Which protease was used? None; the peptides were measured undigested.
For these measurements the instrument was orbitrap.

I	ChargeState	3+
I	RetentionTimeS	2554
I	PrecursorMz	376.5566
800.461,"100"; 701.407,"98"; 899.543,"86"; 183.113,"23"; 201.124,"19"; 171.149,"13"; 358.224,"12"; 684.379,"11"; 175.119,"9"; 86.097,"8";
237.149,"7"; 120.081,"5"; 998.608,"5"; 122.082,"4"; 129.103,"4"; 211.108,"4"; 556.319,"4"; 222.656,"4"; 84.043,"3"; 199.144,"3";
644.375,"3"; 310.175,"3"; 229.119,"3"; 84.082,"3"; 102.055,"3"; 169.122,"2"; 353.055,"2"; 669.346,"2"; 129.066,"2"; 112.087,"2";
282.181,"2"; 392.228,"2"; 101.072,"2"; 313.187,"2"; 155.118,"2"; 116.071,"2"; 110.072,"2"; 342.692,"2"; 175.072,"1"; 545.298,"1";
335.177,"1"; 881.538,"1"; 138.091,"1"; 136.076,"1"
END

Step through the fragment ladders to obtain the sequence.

The precursor appears at m/z 376.5566 with charge 3+; its neutral mass is 1126.648 Da.

Beginning at water plus a proton (19.018), read the y ions from the C-terminus:
y1 175.119: +156.101 = R
y 644.375: +469.256 = a gap, not read here
y 701.407: +57.032 = G
y 899.543: +198.136 = possibly V + V
y 998.608: +99.065 = V
Remaining mass between the last y ion and MH+: 129.05 = E

So far the sequence reads EV[198.136]G[469.256]R, with masses in place of the unread parts.

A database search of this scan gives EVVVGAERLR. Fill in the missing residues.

VV weighs 198.137, for the gap of 198.136.
AERL weighs 469.265, for the gap of 469.256.
Calculated mass 1126.646 Da; observed 1126.648 Da.

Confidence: very strong, 99%
Peak annotations: 84.043 [imm. E-H2O] | 86.097 [imm. L/I] | 101.072 [internal GA-CO] | 102.055 [a1] | 112.087 [imm. R-NH3] | 129.066 [internal GA] | 171.149 [internal VV-CO] | 175.119 [y1] | 199.144 [internal VV] | 201.124 [a2] | 211.108 [b2-H2O] | 222.656 [y3++] | 229.119 [b2] | 310.175 [b3-H2O] | 342.692 [y6-NH3++] | 392.228 [y7-NH3++] | 556.319 [y4-NH3] | 644.375 [y5] | 684.379 [y6-NH3] | 701.407 [y6] | 881.538 [y8-H2O] | 899.543 [y8] | 998.608 [y9]